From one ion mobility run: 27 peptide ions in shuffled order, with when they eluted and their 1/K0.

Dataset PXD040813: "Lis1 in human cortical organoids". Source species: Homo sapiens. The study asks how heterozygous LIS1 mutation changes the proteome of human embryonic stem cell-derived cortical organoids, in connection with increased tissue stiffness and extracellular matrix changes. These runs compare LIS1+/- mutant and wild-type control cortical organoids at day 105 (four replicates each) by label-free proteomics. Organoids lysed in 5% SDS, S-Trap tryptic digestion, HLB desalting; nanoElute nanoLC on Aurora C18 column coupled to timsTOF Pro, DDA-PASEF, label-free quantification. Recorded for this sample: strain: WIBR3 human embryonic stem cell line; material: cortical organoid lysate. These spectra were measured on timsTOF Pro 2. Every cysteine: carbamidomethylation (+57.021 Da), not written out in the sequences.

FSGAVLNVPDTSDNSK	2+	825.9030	44.6	1.013
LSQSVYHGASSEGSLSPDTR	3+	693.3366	27.4	0.845
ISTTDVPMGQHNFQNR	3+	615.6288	31.7	0.791
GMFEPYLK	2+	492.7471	47.5	0.808
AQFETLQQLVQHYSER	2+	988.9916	63.7	1.170
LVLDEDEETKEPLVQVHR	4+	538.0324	42.9	0.803
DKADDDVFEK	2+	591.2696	15.2	0.858
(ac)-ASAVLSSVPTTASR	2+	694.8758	56.9	0.979
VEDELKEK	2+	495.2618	4.6	0.807
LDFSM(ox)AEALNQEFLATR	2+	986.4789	71.3	1.117
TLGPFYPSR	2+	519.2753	39.5	0.835
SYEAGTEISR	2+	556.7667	15.4	0.839
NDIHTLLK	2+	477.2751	22.1	0.813
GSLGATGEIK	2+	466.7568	15.6	0.793
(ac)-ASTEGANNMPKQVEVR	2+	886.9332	32.4	1.091
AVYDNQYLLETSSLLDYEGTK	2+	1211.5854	75.5	1.249
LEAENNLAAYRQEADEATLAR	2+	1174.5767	47.6	1.209
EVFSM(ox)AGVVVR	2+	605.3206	40.3	0.878
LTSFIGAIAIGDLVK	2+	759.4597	86.7	1.019
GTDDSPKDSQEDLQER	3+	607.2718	12.1	0.790
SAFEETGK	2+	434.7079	7.4	0.727
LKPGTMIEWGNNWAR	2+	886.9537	55.4	1.077
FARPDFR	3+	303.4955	19.8	0.663
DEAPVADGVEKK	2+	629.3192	11.5	0.888
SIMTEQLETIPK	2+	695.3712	50.2	0.953
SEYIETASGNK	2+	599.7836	13.1	0.859
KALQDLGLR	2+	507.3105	25.7	0.838